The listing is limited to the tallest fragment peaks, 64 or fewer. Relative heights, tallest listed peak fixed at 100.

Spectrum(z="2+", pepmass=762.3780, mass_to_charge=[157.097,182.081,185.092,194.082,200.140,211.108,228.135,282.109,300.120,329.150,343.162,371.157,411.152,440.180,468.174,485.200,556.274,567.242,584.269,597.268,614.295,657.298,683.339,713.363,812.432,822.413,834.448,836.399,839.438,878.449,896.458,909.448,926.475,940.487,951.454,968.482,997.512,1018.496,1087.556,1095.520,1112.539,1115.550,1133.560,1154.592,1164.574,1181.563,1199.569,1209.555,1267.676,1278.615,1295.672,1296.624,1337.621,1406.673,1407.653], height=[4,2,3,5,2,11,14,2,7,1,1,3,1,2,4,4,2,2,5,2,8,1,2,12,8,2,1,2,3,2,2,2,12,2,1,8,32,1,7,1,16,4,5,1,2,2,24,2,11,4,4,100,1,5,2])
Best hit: VQPSDANVVREFY
Reliability: very high
Other contenders: -
PTMs: none
Molecular formula: C68H102N18O22
Monoisotopic mass: 1522.7416 Da
Precursor error: -0.1 ppm
Explained intensity: 78%
Protein: Translocon-associated protein subunit alpha (trap-1, Q95XT5)
Protein positions: 56-68
Organism: Caenorhabditis elegans
Explained peaks: PS-CO internal = 157.10; y1 = 182.08; PS internal = 185.09; a2 = 200.14; b2-NH3 = 211.11; b2 = 228.14; PSD-H2O internal = 282.11; PSD internal = 300.12; y2 = 329.15; PSDA internal = 371.16; y3-H2O = 440.18; PSDAN internal = 485.20; PSDANV internal = 584.27; y4-NH3 = 597.27; y4 = 614.30; y5 = 713.36; y6 = 812.43; y7-NH3 = 909.45; y7 = 926.48; y8 = 997.51; y9-NH3 = 1095.52; y9 = 1112.54; y10-H2O = 1181.56; y10 = 1199.57; y11-H2O = 1278.62; y11 = 1296.62; y12-H2O = 1406.67; y12-NH3 = 1407.65

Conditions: The biological source of the sample is Caenorhabditis elegans. Experimental condition: strain: syp-4::ha(ie29); gfp::cosa-1(meIs8); genotype: HA-tagged SYP-4, GFP-tagged COSA-1; material: meiotic nuclei from germline; time: young adult (48 hours after L1); medium: peptone-enriched nematode growth medium with E. coli OP50; treatment: bait: anti-HA antibody (SYP-4::HA); extract: anti-HA immunoprecipitation, in-gel digestion. Protease: chymotrypsin.